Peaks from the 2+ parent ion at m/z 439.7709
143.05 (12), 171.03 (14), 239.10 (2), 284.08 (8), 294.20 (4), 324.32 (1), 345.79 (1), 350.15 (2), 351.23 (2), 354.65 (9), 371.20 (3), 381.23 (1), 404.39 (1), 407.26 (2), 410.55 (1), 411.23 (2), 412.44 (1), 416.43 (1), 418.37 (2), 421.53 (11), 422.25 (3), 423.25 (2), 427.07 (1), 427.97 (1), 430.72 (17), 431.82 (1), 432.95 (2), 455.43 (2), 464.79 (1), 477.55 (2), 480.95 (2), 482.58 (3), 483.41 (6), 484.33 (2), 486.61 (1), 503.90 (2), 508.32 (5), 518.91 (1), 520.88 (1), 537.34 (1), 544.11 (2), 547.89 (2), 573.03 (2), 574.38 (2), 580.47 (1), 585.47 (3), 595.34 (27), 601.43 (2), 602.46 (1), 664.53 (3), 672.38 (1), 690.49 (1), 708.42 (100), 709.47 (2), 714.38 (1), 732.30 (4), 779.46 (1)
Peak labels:
294.20  y2 +FK
508.32  y4 +TL
595.34  y5 +S
708.42  y6 +L
354.65  y6²⁺
411.23  y7²⁺ +I
171.03  b2 +GI
284.08  b3 +L
371.20  b4 +S
585.47  b6 +TL
732.30  b7 +F
143.05  a2
430.72  precursor-H2O²⁺
709.47  y6 iso1
What it could be:
1. GILSTLFK (0.99)
Elemental formula: C42H71N9O11 | Mass error: -0.1 ppm | Backbone bonds with an ion: 6 of 7 | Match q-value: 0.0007 | Measured neutral mass: 877.527 Da | Order not shown by the fragments: T5-L6

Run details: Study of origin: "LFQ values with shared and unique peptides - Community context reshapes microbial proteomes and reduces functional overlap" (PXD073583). Recorded for this sample: medium: YCFA medium. Proteins were cut into peptides with trypsin. Acquired with CID fragmentation. MS2 resolution: low (0.5 m/z tolerance).